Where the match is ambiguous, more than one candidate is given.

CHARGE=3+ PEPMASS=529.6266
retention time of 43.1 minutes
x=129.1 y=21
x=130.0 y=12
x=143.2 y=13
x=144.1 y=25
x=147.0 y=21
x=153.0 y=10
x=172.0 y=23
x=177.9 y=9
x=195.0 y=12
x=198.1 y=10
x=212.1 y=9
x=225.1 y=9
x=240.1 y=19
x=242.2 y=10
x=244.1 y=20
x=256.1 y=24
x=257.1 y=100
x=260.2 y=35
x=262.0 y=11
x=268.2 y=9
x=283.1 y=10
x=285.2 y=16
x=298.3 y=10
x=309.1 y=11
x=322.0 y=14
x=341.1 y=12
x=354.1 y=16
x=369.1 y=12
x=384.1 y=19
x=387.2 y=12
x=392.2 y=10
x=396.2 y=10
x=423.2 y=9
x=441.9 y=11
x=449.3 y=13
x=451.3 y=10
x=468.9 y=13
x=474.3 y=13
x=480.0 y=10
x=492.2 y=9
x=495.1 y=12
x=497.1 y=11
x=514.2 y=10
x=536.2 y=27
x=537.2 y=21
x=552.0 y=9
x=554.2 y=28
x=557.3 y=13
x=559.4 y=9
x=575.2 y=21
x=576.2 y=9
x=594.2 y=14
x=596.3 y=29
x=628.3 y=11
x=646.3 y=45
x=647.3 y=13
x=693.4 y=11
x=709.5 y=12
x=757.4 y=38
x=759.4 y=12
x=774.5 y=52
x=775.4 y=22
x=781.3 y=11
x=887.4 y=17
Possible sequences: {"(cam)-APGASIPVAGLGASHPK": "leaning"}
Explained peaks:
x=129.1 y=21 <b1 or y1-H2O>
x=130.0 y=12 <n/a>
x=143.2 y=13 <n/a>
x=144.1 y=25 <n/a>
x=147.0 y=21 <y1>
x=153.0 y=10 <n/a>
x=172.0 y=23 <n/a>
x=177.9 y=9 <n/a>
x=195.0 y=12 <n/a>
x=198.1 y=10 <a2>
x=212.1 y=9 <n/a>
x=225.1 y=9 <n/a>
x=240.1 y=19 <n/a>
x=242.2 y=10 <n/a>
x=244.1 y=20 <y2>
x=256.1 y=24 <n/a>
x=257.1 y=100 <n/a>
x=260.2 y=35 <n/a>
x=262.0 y=11 <n/a>
x=268.2 y=9 <n/a>
x=283.1 y=10 <b3>
x=285.2 y=16 <n/a>
x=298.3 y=10 <n/a>
x=309.1 y=11 <n/a>
x=322.0 y=14 <n/a>
x=341.1 y=12 <n/a>
x=354.1 y=16 <b4>
x=369.1 y=12 <n/a>
x=384.1 y=19 <n/a>
x=387.2 y=12 <n/a>
x=392.2 y=10 <n/a>
x=396.2 y=10 <n/a>
x=423.2 y=9 <b5-H2O>
x=441.9 y=11 <n/a>
x=449.3 y=13 <n/a>
x=451.3 y=10 <n/a>
x=468.9 y=13 <y10²⁺>
x=474.3 y=13 <n/a>
x=480.0 y=10 <n/a>
x=492.2 y=9 <n/a>
x=495.1 y=12 <n/a>
x=497.1 y=11 <n/a>
x=514.2 y=10 <n/a>
x=536.2 y=27 <b6-H2O>
x=537.2 y=21 <n/a>
x=552.0 y=9 <n/a>
x=554.2 y=28 <b6>
x=557.3 y=13 <n/a>
x=559.4 y=9 <n/a>
x=575.2 y=21 <n/a>
x=576.2 y=9 <n/a>
x=594.2 y=14 <n/a>
x=596.3 y=29 <y6>
x=628.3 y=11 <n/a>
x=646.3 y=45 <n/a>
x=647.3 y=13 <n/a>
x=693.4 y=11 <n/a>
x=709.5 y=12 <n/a>
x=757.4 y=38 <n/a>
x=759.4 y=12 <n/a>
x=774.5 y=52 <n/a>
x=775.4 y=22 <n/a>
x=781.3 y=11 <n/a>
x=887.4 y=17 <n/a>

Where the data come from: Protease: trypsin. Acquired with HCD fragmentation. MS2 resolution: low (0.5 m/z tolerance).